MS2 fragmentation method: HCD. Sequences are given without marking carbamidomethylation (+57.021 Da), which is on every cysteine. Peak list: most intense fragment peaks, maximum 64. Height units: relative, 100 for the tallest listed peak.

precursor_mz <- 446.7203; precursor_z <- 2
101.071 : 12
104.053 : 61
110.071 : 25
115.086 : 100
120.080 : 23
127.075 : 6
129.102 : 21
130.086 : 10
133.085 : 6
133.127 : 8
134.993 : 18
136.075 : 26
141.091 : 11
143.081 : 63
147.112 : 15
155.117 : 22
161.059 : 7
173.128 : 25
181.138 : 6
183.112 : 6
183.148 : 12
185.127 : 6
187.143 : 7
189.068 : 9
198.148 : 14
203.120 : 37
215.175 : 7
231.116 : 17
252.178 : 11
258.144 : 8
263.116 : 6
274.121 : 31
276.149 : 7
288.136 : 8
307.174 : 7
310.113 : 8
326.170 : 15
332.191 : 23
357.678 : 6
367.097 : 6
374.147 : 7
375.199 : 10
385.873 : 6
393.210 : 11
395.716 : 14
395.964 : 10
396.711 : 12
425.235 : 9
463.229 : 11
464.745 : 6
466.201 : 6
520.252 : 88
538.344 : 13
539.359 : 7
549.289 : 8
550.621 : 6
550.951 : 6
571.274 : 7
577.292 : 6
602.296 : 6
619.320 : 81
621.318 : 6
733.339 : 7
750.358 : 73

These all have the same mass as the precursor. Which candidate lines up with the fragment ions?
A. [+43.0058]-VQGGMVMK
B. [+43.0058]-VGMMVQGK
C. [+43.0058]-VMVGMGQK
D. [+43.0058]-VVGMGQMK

Option C. b and y ions matched in the spectrum: 3 for A, 4 for B, 8 for C and 4 for D.

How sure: 0.99
Annotated peaks:
101.071: imm. Q
104.053: imm. M
115.086: a1
129.102: y1-18
130.086: y1-17
143.081: b1
147.112: y1
189.068: int(GM)
203.120: int(MV-28)
231.116: int(MV)
258.144: y2-17
274.121: b2
288.136: int(MVG)
332.191: y3
374.147: int(GMGQ)
463.229: y4
520.252: y5
602.296: y6-17
619.320: y6
733.339: y7-17
750.358: y7